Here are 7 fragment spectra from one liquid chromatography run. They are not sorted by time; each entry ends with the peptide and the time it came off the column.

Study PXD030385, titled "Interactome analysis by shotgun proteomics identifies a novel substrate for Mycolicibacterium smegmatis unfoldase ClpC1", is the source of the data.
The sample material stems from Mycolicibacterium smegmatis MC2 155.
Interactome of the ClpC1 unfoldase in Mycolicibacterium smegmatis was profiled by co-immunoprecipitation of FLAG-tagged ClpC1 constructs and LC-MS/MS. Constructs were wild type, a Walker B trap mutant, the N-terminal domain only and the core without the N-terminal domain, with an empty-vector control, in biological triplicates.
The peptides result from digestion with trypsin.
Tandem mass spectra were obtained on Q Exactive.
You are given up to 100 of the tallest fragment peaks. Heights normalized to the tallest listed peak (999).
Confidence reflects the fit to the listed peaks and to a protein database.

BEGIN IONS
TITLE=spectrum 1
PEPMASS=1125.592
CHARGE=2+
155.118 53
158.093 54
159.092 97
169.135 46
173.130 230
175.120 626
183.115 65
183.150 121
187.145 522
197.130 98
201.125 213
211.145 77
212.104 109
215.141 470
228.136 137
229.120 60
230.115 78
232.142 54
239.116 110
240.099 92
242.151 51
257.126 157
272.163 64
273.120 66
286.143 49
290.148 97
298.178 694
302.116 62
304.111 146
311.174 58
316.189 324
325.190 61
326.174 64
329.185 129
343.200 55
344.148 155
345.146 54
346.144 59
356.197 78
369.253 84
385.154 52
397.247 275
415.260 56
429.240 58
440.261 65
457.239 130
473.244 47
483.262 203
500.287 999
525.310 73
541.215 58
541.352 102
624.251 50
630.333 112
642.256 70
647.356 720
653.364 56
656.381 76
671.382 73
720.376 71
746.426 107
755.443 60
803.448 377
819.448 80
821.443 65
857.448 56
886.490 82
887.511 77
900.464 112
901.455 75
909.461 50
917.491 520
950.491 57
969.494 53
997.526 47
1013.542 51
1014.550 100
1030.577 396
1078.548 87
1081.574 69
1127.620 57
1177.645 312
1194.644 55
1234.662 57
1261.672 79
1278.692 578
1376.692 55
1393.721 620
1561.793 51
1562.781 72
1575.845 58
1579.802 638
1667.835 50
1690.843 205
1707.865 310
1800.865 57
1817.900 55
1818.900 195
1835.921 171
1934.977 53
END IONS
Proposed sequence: TLTVQQWDTFLNGVFPLDR - high
Peaks accounted for: y4 500.287, y5 647.356, b3-H2O 298.178, y13 1579.802, y1 175.120, y12 1393.721, y11 1278.692, a2 187.145, y8 917.491, b2 215.141, y9 1030.577, y7 803.448, b3 316.189, y10 1177.645, y14 1707.865, b4-H2O 397.247, int(TV-CO) 173.130, int(TV) 201.125, y14-NH3 1690.843, y4-NH3 483.262, y15-NH3 1818.900, y15 1835.921, int(QQ) 257.126, int(VQ) 228.136, int(TVQ) 329.185, int(PL-CO) 183.150, y5-NH3 630.333, y8-NH3 900.464, y6 746.426, b2-H2O 197.130, imm. W 159.092, y2 290.148, y11-NH3 1261.672, int(VQQ) 356.197, int(PL) 211.145, b6 671.382, b5-H2O 525.310, y13-NH3 1562.781, y2-NH3 273.120, int(TV-H2O) 183.115, int(PLD) 326.174, int(WD) 302.116, int(LD) 229.120, int(TVQ-H2O) 311.174, b4 415.260, b6-H2O 653.364, y15-H2O 1817.900, y12-NH3 1376.692, y1-NH3 158.093, y16 1934.977, y9-NH3 1013.542, y13-H2O 1561.793, y15-H2O++ 909.461, int(FPLD) 473.244
tR = 78.9 min

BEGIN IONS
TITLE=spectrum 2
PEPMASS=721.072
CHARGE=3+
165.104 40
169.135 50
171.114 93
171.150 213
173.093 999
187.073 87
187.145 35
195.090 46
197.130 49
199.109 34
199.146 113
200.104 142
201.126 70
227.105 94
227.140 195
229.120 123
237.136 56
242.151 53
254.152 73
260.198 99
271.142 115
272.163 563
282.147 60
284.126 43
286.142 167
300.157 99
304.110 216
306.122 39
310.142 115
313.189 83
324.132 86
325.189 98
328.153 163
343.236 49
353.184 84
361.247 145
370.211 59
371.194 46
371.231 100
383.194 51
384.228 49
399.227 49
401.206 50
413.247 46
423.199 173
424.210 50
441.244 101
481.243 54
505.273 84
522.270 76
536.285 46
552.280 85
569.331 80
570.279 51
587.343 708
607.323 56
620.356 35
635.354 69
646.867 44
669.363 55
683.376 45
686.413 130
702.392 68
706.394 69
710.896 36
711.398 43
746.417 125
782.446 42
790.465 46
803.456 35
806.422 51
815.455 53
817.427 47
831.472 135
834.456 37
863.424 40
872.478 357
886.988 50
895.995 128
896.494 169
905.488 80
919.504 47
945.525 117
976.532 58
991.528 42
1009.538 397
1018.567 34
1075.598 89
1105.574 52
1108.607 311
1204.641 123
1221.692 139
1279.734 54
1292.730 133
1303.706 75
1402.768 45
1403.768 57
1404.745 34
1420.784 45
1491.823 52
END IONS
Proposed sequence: TAVVEGLAQAIVHGEVPETLK - high
Peaks accounted for: b2 173.093, y5 587.343, b3 272.163, y9 1009.538, y8 872.478, y10 1108.607, int(VV-CO) 171.150, int(VHGE) 423.199, y17++ 13C 896.494, int(VEG) 286.142, int(PET) 328.153, y3 361.247, int(AQ) 200.104, y11 1221.692, y16++ 831.472, y12 1292.730, y6 686.413, y17++ 895.995, y14++ 746.417, int(VE) 229.120, y18++ 945.525, int(PET-H2O) 310.142, int(AQA) 271.142, int(VV) 199.146, b4 371.231, y2 260.198, int(EGL) 300.157, int(PE) 227.105, int(AV) 171.114, int(EG) 187.073, int(HGE) 324.132, y9++ 505.273, int(LAQ) 313.189, y5-H2O 569.331, b3-H2O 254.152, int(VE-CO) 201.126, int(EGL-H2O) 282.147, int(GLAQ) 370.211, y13-NH3 1403.768, y4-NH3++ 237.136, y7 815.455, int(GLA) 242.151, y14 1491.823, int(GEVP) 383.194, int(VP-CO) 169.135, y17-H2O++ 886.988, y3-H2O 343.236, int(VP) 197.130, int(LAQA) 384.228, y7-H2O++ 399.227, int(HG) 195.090, int(EGLA) 371.194, y13 1420.784, y13-H2O 1402.768, y12++ 646.867, y13++ 13C 711.398, y9-H2O 991.528, int(HGE-H2O) 306.122, y13++ 710.896, int(PE-CO) 199.109
tR = 82.7 min

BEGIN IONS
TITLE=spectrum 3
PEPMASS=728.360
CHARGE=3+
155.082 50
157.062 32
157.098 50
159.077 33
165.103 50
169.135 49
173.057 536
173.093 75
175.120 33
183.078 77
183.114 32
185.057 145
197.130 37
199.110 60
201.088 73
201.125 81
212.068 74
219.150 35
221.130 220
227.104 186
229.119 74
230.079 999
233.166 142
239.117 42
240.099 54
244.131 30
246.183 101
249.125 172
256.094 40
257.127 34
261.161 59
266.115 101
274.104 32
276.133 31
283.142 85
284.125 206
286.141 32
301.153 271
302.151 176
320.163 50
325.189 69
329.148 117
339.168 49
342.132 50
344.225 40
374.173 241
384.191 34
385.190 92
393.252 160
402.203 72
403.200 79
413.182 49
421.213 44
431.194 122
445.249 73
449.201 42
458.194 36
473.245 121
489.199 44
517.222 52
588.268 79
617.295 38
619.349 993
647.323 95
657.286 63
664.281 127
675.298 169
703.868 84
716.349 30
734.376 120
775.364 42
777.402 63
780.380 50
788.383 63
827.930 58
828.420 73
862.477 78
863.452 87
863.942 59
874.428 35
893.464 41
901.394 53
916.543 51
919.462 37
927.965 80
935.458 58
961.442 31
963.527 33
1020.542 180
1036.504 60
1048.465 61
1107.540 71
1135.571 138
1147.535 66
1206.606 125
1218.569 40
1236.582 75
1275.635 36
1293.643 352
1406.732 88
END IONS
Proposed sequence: DGGVEATFISADGTKDPEFVK - high
Peaks accounted for: b3 230.079, y5 619.349, b2 173.057, y12 1293.643, a4 301.153, int(PEF) 374.173, int(TF-CO) 221.130, int(PE) 227.104, y9 1020.542, int(ATF-H2O) 302.151, int(TF) 249.125, y3 393.252, int(FI-CO) 233.166, y10 1135.571, y11 1206.606, int(PEFV) 473.245, y6 734.376, b4 329.148, y2 246.183, y12++ 647.323, y13 1406.732, y16++ 863.452, y13++ 703.868, int(IS) 201.125, y17++ 927.965, y7 862.477, int(EA-H2O) 183.078, int(AT) 173.093, b3-H2O 212.068, int(VE) 229.119, int(EA) 201.088, int(DGTK) 402.203, y14++ 777.402, int(PE-CO) 199.110, int(FI) 261.161, y15++ 827.930, int(DPE) 342.132, int(GV) 157.098, int(ATF) 320.163, int(AT-H2O) 155.082, int(DPEF) 489.199, int(SAD-H2O) 256.094, y3++ 197.130, y17-NH3++ 919.462, y12-H2O 1275.635, b5 458.194, int(SA) 159.077, y8 963.527, int(GVE) 286.141, int(SAD) 274.104, int(IS-H2O) 183.114, int(KD) 244.131, b15-H2O++ 716.349
tR = 57.3 min

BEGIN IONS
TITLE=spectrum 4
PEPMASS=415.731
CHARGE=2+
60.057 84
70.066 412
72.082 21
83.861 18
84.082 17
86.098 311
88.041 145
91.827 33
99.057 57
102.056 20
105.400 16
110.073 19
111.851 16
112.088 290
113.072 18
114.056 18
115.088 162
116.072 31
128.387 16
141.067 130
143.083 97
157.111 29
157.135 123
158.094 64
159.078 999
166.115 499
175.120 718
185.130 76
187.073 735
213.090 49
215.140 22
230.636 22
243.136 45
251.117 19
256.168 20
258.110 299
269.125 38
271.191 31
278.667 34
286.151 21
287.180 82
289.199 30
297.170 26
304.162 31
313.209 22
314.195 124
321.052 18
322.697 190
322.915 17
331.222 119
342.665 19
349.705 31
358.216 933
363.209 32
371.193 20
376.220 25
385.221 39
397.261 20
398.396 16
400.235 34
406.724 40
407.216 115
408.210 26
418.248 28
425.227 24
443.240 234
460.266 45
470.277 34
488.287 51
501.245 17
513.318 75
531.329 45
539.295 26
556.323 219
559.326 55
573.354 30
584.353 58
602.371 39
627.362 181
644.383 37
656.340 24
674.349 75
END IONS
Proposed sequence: DAALERR - high
Peaks accounted for: a2 159.078, y6++ 358.216, b2 187.073, y1 175.120, imm. L/I 86.098, b3 258.110, imm. R-NH3 112.088, y3-NH3 443.240, y4-NH3 556.323, y5++ 322.697, y5-NH3 627.362, int(AA-CO) 115.088, a1 88.041, y2-NH3 314.195, int(AL-CO) 157.135, y2 331.222, prec-NH3++ 407.216, int(AA) 143.083, y4++ 287.180, int(AL) 185.130, y1-NH3 158.094, y3 460.266, int(LE) 243.136, prec-H2O++ 406.724, y5 644.383, y4-NH3++ 278.667, int(ALER) 470.277, y6-NH3++ 349.705, y4 573.354, y1-H2O 157.111, b6 656.340, int(LE-CO) 215.140, y2-H2O 313.209, int(ER) 286.151, imm. E 102.056, b4 371.193, int(AAL) 256.168
tR = 20.4 min

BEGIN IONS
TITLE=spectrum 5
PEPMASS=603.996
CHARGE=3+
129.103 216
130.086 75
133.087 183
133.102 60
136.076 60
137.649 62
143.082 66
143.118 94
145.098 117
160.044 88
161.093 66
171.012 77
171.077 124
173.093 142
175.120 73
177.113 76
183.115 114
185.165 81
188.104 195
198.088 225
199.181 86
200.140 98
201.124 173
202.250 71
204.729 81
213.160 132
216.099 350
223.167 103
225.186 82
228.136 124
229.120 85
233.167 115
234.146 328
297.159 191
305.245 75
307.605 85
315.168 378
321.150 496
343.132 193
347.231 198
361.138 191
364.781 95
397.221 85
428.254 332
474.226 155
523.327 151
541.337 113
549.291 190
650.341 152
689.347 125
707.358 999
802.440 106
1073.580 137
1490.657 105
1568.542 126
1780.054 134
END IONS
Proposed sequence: NTVLIFTSNLGTSDISK - high
Peaks accounted for: y7 707.358, b3 315.168, b2 216.099, b4 428.254, y2 234.146, b2-H2O 198.088, y1-H2O 129.103, y3 347.231, a2 188.104, int(GTSD) 361.138, b3-H2O 297.159, y5 549.291, int(TV) 201.124, y6 650.341, b5-H2O 523.327, int(VL) 213.160, y7-H2O 689.347, int(NL) 228.136, int(TV-H2O) 183.115, b5 541.337, y8-H2O 802.440, int(NL-CO) 200.140, int(DI) 229.120, int(VL-CO) 185.165, y1-NH3 130.086
tR = 146.8 min

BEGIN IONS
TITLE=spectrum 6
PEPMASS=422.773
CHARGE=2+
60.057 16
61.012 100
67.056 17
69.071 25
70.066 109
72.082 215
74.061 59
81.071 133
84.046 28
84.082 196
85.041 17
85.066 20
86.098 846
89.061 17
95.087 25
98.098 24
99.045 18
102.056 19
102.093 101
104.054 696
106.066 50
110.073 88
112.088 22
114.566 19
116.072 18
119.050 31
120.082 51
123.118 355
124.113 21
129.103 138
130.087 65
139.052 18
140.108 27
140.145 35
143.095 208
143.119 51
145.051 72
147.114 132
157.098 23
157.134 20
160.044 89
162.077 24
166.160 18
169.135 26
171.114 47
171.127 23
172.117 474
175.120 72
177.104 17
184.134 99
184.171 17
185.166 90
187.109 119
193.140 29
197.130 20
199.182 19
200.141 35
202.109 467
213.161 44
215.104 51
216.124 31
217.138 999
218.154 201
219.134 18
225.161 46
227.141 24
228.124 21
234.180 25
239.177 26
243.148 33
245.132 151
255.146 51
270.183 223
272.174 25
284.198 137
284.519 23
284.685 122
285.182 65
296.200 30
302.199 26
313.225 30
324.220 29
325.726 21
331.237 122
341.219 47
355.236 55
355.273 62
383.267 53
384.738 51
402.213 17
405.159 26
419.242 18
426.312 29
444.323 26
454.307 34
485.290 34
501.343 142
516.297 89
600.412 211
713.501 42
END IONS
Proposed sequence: MLVGLLAK - high
Peaks accounted for: a2 217.138, imm. L/I 86.098, imm. M 104.054, int(LVG) 270.183, imm. V 72.082, y6 600.412, y2 218.154, imm. K-NH3 84.082, b2 245.132, y5 501.343, y1-H2O 129.103, int(GLL) 284.198, y1 147.114, y3 331.237, int(LV-CO) 185.166, y1-NH3 130.087, int(GLLA) 355.236, int(LVGL) 383.267, int(GL-CO) 143.119, int(GL) 171.114, int(LV) 213.161, y7 713.501, y2-H2O 200.141, y3-H2O 313.225, y4-H2O 426.312, y4 444.323, int(VG) 157.098
tR = 54.5 min

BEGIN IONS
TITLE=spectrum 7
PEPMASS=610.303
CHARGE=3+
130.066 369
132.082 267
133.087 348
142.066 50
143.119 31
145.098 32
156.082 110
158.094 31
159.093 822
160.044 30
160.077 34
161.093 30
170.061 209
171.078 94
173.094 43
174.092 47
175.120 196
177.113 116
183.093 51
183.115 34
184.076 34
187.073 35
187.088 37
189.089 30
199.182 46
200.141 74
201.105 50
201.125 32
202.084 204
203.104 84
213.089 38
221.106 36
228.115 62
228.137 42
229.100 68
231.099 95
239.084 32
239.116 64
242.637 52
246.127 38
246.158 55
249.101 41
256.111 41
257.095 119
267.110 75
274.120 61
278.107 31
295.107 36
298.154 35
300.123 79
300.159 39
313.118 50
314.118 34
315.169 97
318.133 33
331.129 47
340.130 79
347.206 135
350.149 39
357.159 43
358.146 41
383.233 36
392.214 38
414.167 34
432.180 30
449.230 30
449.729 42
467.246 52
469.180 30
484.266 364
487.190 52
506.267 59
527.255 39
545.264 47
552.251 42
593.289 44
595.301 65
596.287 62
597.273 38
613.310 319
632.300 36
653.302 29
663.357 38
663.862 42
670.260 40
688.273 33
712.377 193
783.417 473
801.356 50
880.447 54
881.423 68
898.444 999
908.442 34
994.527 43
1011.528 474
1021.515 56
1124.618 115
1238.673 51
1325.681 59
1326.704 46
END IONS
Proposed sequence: WSTESNLIDAVEHTAR - high
Peaks accounted for: y8 898.444, imm. W 159.093, y9 1011.528, y7 783.417, y4 484.266, y5 613.310, int(SN) 202.084, y1 175.120, y6 712.377, y3 347.206, y10 1124.618, int(SNL) 315.169, int(TE) 231.099, int(ST-H2O) 171.078, int(TE-CO) 203.104, int(STE-H2O) 300.123, int(EH) 267.110, int(NL-CO) 200.141, y8-NH3 881.423, y5-H2O 595.301, int(HT) 239.116, y5-NH3 596.287, b2 274.120, y12 1325.681, y9++ 506.267, y2 246.158, y4-NH3 467.246, y4++ 242.637, y11 1238.673, int(ESN-H2O) 313.118, b7-NH3 801.356, int(ESN) 331.129, int(TA) 173.094, b3-H2O 357.159, int(NL) 228.137, y8++ 449.729, y12++ 13C 663.862, b2-H2O 256.111, int(EH-H2O) 249.101, int(IDA) 300.159, y12++ 663.357, a2 246.127, y7++ 392.214, int(TE-H2O) 213.089, int(HT-H2O) 221.106, y5-H2O++ 298.154, int(DA) 187.073, int(STE) 318.133, b6-NH3 688.273, int(TA-CO) 145.098, y1-NH3 158.094, int(ST) 189.089, int(ST-CO) 161.093
tR = 59.3 min